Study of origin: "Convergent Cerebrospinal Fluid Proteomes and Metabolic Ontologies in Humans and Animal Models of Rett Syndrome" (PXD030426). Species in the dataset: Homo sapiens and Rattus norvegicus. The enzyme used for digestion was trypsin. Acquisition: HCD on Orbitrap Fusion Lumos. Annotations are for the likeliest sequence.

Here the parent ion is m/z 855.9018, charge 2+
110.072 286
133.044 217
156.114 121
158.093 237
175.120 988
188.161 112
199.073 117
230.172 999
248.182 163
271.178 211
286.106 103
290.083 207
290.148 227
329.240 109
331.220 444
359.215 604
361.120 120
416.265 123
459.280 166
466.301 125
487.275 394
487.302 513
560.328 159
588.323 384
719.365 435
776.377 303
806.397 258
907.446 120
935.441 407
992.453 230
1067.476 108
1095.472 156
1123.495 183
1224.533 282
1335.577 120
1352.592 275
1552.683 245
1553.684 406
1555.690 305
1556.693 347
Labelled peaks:
  175.120 y1 +R
  416.265 y4 +GAL
  487.302 y5 +A
  776.377 y7 +C(+57.02)E
  992.453 y9 +SE
  1123.495 y10 +M
  1224.533 y11 +T
  359.215 b1 +(+229.16)-E
  487.275 b2 +Q
  588.323 b3 +T
  719.365 b4 +M
  806.397 b5 +S
  935.441 b6 +E
  1095.472 b7 +C(+57.02)
  158.093 y1-NH3
  271.178 y2-NH3
  1335.577 y12-NH3
  331.220 a1
  459.280 a2
  560.328 a3
  907.446 a6
  1067.476 a7
  290.083 int EC(+57.02)
  361.120 int C(+57.02)EA
  133.044 C(cam) immonium
  230.172 whole tag
Top hit: (+229.16)-EQTMSEC(+57.02)EAGALR
Confidence: 99%
Could also be: nothing close
Mods: a TMT 6/10/11-plex tag on the N-terminus and carbamidomethylation on C7
Calculated monoisotopic mass: 1709.7916 Da
Precursor error: -1.5 ppm
Stretches of unproven order: G10-L12